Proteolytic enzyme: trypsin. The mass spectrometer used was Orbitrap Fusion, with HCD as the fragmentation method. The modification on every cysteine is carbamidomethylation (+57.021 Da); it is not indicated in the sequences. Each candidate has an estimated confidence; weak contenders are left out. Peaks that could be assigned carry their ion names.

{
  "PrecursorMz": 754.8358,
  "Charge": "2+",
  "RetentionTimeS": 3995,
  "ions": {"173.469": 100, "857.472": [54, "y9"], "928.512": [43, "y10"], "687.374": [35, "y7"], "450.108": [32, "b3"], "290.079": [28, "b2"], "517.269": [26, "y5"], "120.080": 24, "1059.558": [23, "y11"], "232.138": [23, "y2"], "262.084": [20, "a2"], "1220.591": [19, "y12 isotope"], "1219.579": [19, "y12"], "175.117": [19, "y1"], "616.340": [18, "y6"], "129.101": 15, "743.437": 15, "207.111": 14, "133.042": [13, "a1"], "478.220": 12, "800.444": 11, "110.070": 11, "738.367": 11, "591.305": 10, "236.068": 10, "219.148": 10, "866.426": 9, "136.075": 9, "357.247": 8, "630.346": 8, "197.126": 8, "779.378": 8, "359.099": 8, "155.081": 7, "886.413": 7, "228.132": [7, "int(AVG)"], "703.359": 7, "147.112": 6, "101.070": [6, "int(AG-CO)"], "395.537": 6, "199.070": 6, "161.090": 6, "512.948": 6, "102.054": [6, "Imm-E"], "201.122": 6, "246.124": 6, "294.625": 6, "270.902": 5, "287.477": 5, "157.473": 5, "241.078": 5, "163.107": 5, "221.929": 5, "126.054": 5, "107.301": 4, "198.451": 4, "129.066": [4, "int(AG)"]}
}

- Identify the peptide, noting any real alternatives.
  CECMAGLAVGLDGR
Posterior probability: 99%
Apparently also in the isolation window: LGEHNIDVTEGTEQFISSER (3+), giving y4 478.22, y5 591.31, y6 738.37, y7 866.43